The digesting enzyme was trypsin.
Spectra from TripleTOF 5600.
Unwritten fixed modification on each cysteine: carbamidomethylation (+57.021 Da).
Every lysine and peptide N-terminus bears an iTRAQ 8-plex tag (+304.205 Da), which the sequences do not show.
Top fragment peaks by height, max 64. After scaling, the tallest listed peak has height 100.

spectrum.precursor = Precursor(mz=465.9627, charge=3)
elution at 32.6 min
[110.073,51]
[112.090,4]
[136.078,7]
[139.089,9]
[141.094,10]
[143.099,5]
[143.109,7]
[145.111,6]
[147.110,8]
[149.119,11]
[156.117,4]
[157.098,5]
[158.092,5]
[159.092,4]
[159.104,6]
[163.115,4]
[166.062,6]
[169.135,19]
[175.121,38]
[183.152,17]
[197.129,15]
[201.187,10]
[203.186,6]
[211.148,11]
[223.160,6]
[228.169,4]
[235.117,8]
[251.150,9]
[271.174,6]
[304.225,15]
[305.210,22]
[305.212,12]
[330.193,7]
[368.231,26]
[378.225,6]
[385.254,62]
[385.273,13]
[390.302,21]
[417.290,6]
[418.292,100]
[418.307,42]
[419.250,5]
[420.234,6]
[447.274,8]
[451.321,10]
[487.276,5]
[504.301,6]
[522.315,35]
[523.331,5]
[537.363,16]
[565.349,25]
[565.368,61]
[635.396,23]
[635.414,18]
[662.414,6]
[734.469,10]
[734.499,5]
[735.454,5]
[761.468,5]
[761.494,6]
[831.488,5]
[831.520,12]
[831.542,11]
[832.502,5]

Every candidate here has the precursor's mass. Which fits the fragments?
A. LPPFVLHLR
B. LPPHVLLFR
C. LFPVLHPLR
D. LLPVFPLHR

C, sequence LFPVLHPLR. A count of matched b and y ions gives 2 for A, 2 for B, 10 for C and 3 for D.

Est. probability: 99%
Marked peaks: 175.12 y1 | 385.25 y3 | 522.32 y4 | 635.40 y5 | 734.47 y6 | 831.52 y7 | 418.29 b1 | 565.37 b2 | 662.41 b3 | 761.49 b4 | 158.09 y1-NH3 | 271.17 y2-NH3 | 368.23 y3-NH3 | 504.30 y4-H2O | 390.30 a1 | 537.36 a2 | 169.14 int. PV-CO | 197.13 int. PV | 235.12 int. HP | 251.15 int. LH | 447.27 int. PVLH | 110.07 imm H | 305.21 intact tag